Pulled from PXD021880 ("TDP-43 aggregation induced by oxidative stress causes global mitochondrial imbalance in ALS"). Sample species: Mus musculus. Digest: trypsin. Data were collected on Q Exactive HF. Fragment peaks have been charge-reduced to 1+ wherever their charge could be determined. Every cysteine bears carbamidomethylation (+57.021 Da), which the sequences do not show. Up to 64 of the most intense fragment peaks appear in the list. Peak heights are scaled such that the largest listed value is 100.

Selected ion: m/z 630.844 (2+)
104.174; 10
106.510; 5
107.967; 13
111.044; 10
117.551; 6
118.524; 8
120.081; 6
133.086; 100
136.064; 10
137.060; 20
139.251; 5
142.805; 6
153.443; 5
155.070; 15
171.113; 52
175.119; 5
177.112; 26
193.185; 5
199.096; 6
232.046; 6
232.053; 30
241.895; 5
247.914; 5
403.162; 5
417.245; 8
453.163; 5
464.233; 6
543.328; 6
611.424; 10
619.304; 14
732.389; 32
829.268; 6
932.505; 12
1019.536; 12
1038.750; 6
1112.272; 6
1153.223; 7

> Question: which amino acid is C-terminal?
Arginine, written R.

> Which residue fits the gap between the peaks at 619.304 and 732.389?
Gap 113.085: leucine or isoleucine (L/I), residue mass 113.084.

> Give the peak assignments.
175.119 is y1+; 417.245 is y3+; 619.304 is y5+; 732.389 is y6+; 932.505 is y8+; 1019.536 is y9+; 171.113 is b2+

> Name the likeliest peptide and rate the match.
IGASSLLSDIER
Assignment confidence: almost certain, 99%

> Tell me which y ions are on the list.
y1, y3, y5, y6, y8 and y9.